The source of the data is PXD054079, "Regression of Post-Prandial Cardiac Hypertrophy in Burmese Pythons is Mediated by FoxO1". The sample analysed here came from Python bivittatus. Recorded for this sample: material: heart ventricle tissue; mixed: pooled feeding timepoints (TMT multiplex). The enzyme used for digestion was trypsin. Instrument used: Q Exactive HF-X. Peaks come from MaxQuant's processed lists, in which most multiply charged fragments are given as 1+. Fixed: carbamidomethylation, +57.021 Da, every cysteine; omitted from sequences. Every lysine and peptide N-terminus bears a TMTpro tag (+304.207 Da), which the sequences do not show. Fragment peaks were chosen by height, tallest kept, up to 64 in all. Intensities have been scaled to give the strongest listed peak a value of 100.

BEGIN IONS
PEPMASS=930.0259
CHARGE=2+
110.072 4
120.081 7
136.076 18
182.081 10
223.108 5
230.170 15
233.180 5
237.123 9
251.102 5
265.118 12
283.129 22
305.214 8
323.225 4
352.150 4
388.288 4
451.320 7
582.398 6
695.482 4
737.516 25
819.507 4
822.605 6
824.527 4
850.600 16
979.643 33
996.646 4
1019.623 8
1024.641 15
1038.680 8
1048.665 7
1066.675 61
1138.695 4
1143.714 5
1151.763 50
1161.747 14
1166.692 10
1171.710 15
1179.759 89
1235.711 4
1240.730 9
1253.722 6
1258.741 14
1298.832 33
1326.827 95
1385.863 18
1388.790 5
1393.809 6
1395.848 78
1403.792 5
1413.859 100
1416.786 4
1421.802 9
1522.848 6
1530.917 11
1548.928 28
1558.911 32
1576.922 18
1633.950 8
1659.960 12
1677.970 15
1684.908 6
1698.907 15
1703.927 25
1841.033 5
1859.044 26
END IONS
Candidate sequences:
  KIESLFSYTY 99%
Formula: C76[13C]14H137N13[15N]4O24
Monoisotopic mass: 1858.0373 Da
Mass error: -0.1 ppm
Cleavages seen: 9 of 9
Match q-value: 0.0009
Protein match: Protein-serine/threonine kinase (PDK4, A0A9F2KWC9)
Taxon: Python bivittatus
Cleavage: one end was not made by the enzyme
Annotation:
| m/z | ion |
|---|---|
| 1413.859 | b7 |
| 1326.827 | b6 |
| 1179.759 | b5 |
| 1395.848 | b7-H2O |
| 1066.675 | b4 |
| 1151.763 | a5 |
| 1298.832 | a6 |
| 979.643 | b3 |
| 1558.911 | b8-H2O |
| 1548.928 | a8 |
| 1859.044 | parent |
| 737.516 | b1 |
| 283.129 | y2 |
| 1385.863 | a7 |
| 1576.922 | b8 |
| 136.076 | Y immonium |
| 850.600 | b2 |
| 1677.970 | b9 |
| 1161.747 | b5-H2O |
| 265.118 | y2-H2O |
| 1659.960 | b9-H2O |
| 182.081 | y1 |
| 305.214 | intact tag |
| 1038.680 | a4 |
| 1048.665 | b4-H2O |
| 120.081 | F immonium |
| 822.605 | a2 |
| 251.102 | int. SY |
| 223.108 | int. SY-CO |
| 352.150 | int. SYT |